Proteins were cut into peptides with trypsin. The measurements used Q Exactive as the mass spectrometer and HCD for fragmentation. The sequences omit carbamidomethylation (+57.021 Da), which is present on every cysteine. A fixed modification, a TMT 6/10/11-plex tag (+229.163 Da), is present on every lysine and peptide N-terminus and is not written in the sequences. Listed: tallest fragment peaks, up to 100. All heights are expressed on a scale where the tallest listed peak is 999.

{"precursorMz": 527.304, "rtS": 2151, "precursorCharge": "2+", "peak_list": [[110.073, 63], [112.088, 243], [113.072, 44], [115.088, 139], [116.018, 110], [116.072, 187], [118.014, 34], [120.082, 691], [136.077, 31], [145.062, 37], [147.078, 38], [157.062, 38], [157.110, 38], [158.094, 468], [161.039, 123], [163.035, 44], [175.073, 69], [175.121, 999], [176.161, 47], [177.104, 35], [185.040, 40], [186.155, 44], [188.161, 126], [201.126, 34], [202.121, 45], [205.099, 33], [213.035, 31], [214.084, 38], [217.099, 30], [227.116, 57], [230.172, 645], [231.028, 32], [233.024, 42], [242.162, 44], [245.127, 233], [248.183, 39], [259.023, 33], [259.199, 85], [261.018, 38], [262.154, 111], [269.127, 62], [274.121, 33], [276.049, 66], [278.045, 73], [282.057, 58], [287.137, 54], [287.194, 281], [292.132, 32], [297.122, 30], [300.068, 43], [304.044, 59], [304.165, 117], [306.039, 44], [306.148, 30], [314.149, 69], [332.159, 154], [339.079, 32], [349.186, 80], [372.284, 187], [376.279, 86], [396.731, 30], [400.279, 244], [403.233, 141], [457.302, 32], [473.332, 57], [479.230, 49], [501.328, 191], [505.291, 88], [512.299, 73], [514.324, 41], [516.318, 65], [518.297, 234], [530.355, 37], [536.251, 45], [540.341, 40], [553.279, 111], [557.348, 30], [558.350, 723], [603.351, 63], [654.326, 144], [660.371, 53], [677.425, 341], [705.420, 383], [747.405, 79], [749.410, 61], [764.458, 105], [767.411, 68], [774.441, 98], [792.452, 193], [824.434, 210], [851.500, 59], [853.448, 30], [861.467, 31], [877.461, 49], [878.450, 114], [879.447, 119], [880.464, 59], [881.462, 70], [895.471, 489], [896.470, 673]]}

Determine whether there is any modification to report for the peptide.
No, there is none to report.

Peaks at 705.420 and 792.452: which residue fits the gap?
Here the gap is 87.032, a match for serine (S) with its residue mass of 87.032.

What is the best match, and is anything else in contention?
{"GLTGFSSR": 0.99}

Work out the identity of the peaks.
immonium R-NH3: 112.088
immonium F: 120.082
SS-CO internal: 147.078
SS-H2O internal: 157.062
y1-H2O: 157.110
y1-NH3: 158.094
SS internal: 175.073
y1: 175.121
GF-CO internal: 177.104
GF internal: 205.099
cleaved tag: 230.172
y2-NH3: 245.127
a1: 259.199
y2: 262.154
GFS-H2O internal: 274.121
b1: 287.194
GFS internal: 292.132
TGF internal: 306.148
y3-NH3: 332.159
y3: 349.186
a2: 372.284
b2: 400.279
a3: 473.332
y4-NH3: 479.230
b3: 501.328
precursor-H2O^2+: 518.297
a4: 530.355
y5-NH3: 536.251
b4-H2O: 540.341
y5: 553.279
b4: 558.350
y6: 654.326
a5: 677.425
b5: 705.420
a6: 764.458
y7: 767.411
b6-H2O: 774.441
b6: 792.452
b7-H2O: 861.467

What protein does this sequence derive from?
Keratin, type II cuticular Hb5 (Krt85, Q9Z2T6, Mus musculus), residues 47 to 54.

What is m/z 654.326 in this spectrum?
m/z 654.326 is assigned as y6, that is, the last 6 residues (TGFSSR), charge 1+.

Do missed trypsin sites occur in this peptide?
No missed sites.

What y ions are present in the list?
y1, y2, y3, y5, y6 and y7.